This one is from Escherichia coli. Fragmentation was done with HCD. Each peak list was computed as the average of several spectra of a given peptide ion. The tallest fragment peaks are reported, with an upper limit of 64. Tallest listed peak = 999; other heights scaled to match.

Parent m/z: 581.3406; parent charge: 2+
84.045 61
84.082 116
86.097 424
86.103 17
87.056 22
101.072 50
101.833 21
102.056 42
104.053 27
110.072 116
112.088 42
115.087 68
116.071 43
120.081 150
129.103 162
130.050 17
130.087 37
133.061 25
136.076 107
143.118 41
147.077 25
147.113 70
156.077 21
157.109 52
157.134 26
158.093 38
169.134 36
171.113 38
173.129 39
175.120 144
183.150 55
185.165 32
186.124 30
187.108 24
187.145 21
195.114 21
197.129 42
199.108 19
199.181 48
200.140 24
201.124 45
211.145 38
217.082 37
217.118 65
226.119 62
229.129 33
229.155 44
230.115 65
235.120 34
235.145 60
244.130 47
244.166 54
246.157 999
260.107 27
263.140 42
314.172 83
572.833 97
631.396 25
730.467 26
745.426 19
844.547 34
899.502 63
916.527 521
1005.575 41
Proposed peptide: RFITLVADAR
Estimated confidence: 99%
Mods: none
Formula: C52H88N16O14
Monoisotopic mass: 1160.6666 Da
Matched intensity: 55%
Bonds covered: 6 of 9
Protein: Protease 4 (sppA, P08395)
Location: 487-496
Species: Escherichia coli
Order taken from the database: F2-I3, T4-L5, A7-D8
Peak annotations: y1 +R at 175.120, y2 +A at 246.157, y7 at 745.426, y9 +FI at 1005.575, b5 at 631.396, b6 +V at 730.467, b8 +AD at 916.527, y1-H2O at 157.109, y1-NH3 at 158.093, y2-NH3 at 229.129, b8-NH3 at 899.502, precursor-NH3 2+ at 572.833, int(VA-CO) at 143.118, int(VA) at 171.113, imm. L/I at 86.097, imm. R-NH3 at 112.088, imm. F at 120.081